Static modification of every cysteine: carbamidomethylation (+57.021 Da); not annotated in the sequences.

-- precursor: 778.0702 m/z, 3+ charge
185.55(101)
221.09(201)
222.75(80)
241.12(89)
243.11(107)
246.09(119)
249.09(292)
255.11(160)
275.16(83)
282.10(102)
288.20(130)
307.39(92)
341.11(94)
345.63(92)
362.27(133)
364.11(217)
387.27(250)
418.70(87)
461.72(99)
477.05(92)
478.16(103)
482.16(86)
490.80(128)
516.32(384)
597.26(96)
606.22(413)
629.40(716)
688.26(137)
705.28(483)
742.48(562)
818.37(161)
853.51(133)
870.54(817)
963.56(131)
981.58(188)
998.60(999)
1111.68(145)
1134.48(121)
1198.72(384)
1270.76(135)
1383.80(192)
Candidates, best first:
#1 (fo)-GYDNQVIMNASLQQLIEVLR: 0.80
Fragment ions:
  221.09 a2
  243.11 internal-NQ
  246.09 internal-MN
  249.09 b2
  288.20 y2
  364.11 b3
  387.27 y3
  478.16 b4
  490.80 y8-H2O^2+
  516.32 y4
  606.22 b5
  629.40 y5
  688.26 b6-NH3
  705.28 b6
  742.48 y6
  818.37 b7
  853.51 y7-NH3
  870.54 y7
  981.58 y8-NH3
  998.60 y8
  1111.68 y9
  1134.48 b10
  1198.72 y10
  1383.80 y12

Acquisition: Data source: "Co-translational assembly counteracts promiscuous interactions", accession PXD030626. Taxonomy: Saccharomyces cerevisiae. The sample: material: affinity pull-down eluate. Proteins were proteolysed with trypsin. MS instrument: Orbitrap Fusion Lumos. Charge deconvolution was applied to those fragments whose charge was readable.